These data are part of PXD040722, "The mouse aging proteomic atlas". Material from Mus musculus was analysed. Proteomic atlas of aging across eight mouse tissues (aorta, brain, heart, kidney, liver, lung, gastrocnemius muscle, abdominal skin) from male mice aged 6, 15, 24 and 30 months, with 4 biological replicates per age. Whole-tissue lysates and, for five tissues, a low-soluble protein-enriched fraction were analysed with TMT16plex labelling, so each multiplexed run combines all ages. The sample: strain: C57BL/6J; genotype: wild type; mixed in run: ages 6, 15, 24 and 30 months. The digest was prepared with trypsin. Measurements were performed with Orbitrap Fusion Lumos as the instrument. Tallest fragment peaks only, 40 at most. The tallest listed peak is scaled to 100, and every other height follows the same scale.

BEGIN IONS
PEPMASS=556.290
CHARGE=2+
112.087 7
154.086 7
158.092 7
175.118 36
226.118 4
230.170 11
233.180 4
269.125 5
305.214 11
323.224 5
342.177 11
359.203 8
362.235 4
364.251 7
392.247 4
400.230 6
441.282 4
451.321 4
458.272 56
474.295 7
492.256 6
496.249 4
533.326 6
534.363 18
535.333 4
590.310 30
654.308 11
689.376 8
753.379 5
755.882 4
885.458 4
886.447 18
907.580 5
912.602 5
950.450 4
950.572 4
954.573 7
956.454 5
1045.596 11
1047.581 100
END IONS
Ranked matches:
1. [TMTpro]-SM[Oxidation]DVPSR [highly likely]
PTMs: a TMTpro tag on the N-terminus and oxidation on M2
Calculated mass: 1110.5664 Da
Explained intensity: 43%
Bond coverage: 4 of 6
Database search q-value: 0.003
Protein: U2 snRNP-associated SURP motif-containing protein (U2surp, Q6NV83)
Protein positions: 244-250
Species: Mus musculus
Measured neutral mass: 1110.565 Da
Annotation:
112.09: imm(R-NH3)
158.09: y(1)-NH3+
175.12: y(1)+
305.21: cleaved tag
342.18: y(3)-NH3+
359.20: y(3)+
364.25: a(1)+
392.25: b(1)+
458.27: y(4)+
590.31: b(3)-CH4SO+
654.31: b(3)+
689.38: b(4)-CH4SO+
753.38: b(4)+